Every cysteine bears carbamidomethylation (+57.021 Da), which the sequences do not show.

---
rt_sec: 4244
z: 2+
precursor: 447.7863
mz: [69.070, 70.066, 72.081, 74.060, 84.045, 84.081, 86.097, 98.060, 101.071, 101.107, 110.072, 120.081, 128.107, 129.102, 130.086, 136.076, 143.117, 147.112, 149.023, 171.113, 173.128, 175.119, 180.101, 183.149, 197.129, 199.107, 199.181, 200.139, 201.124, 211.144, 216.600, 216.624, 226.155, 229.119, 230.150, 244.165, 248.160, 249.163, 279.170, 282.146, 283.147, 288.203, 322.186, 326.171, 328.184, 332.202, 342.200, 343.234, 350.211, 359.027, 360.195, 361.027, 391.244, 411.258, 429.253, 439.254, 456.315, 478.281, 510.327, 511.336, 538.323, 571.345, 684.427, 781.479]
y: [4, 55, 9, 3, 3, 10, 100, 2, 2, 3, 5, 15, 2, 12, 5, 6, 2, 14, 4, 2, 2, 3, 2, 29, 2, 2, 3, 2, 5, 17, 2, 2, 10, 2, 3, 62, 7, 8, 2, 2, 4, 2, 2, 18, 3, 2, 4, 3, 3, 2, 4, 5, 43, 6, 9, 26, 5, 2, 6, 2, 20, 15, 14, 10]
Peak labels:
147.112	y1
244.165	y2
343.234	y3
456.315	y4
571.345	y5
684.427	y6
781.479	y7
391.244	y7++
211.144	b2
439.254	b4
129.102	y1-H2O
130.086	y1-NH3
226.155	y2-H2O
183.149	a2
411.258	a4
197.129	internal VP
201.124	internal LD-CO
229.119	internal LD
326.171	internal PLD
328.184	internal DLV
342.200	internal LDL
538.323	internal PLDLV
70.066	P immonium
72.081	V immonium
84.081	K-NH3 immonium
86.097	L/I immonium
101.107	K immonium
First choice: IPLDLVPK
Probability correct: 0.99
PTMs: none | Molecular formula: C43H75N9O11 | Mass error: -0.6 ppm | Share of listed intensity explained: 79% | From protein: Complement C5 (C5, P01031) | Location: 963-970 | Measured neutral mass: 893.558 Da

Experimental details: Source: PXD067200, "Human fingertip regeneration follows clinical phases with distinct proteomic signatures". The sample originates from Homo sapiens. The enzyme used for digestion was trypsin. The instrument used was Q Exactive HF.